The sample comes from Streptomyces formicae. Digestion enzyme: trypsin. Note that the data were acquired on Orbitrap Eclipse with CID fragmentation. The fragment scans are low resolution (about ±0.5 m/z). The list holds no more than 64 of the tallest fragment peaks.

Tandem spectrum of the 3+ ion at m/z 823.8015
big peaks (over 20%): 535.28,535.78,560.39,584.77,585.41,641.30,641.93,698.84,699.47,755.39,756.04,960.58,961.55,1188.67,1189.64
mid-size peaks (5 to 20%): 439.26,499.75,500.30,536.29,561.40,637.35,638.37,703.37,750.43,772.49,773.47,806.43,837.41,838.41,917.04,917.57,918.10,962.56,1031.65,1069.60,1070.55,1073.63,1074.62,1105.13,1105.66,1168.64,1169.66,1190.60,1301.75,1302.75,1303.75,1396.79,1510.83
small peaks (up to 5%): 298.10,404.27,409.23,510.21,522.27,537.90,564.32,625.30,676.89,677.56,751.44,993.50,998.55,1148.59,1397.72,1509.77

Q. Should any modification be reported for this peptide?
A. Yes. Modification entry: a TMTpro tag on the N-terminus.

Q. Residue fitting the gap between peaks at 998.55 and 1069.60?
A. A difference of 71.05 is observed; it matches alanine (A), residue mass 71.04.

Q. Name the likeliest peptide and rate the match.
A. [+304.2071]-VGVPDPEAVIDLPLIDLFSR [0.99]

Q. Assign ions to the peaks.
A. y8 960.58 | b8²⁺ 535.28 | b3 560.39 | b10²⁺ 641.30 | y10 1188.67 | b12²⁺ 755.39 | b11²⁺ 698.84 | b5 772.49 | y11 1301.75 | y5 637.35 | b8 1069.60 | y9 1073.63 | b7²⁺ 499.75 | b15²⁺ 917.04 | b3 13C 561.40 | b8 13C 1070.55 | b5 13C 773.47 | y6 750.43 | b9 1168.64 | b9 13C 1169.66 | b11 1396.79 | b1 404.27 | b7 998.55 | b11 13C 1397.72 | b12 1509.77 | y3 409.23 | y4 522.27 | y6 13C 751.44

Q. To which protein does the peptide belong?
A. Formaldehyde dehydrogenase MscR, NAD/mycothiol-dependent / S-nitrosomycothiol reductase MscR (KY5_1139, A0A291Q3T2), residues 278 to 297.